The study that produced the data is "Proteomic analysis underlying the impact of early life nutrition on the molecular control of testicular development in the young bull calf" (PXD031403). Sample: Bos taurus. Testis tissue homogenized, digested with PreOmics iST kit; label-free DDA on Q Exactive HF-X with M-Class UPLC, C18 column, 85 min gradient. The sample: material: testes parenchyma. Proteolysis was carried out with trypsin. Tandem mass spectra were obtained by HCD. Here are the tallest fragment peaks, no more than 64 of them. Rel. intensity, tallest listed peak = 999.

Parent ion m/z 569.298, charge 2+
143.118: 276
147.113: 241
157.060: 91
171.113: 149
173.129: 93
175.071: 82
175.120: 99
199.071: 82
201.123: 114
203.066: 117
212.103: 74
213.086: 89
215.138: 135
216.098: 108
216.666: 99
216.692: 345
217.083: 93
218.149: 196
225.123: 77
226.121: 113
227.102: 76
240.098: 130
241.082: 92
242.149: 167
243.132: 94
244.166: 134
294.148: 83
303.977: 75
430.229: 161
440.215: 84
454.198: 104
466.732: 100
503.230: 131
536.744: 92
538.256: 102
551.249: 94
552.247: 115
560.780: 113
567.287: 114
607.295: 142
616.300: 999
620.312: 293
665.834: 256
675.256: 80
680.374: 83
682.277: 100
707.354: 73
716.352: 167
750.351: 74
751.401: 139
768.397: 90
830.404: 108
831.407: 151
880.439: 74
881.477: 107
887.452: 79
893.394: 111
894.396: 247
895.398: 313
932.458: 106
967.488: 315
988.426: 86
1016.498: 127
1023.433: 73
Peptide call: AVSEALHPDAK, high
Mods: none
Theoretical neutral mass: 1136.5826 Da
Share of listed intensity explained: 23%
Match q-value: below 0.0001
Protein: Type II inositol 1,4,5-trisphosphate 5-phosphatase (INPP5B, A0A3Q1LUU0)
Position in protein: 351-361
Organism: Bos taurus
Observed mass: 1136.581 Da
Order taken from the database: A1-V2, P8-D9
Annotated peaks:
147.113 y_1
218.149 y_2
430.229 y_4
567.287 y_5
680.374 y_6
751.401 y_7
880.439 y_8
967.488 y_9
171.113 b_2
201.123 y_2-NH3
440.215 b_5-H2O
143.118 a_2
560.780 p-NH3^2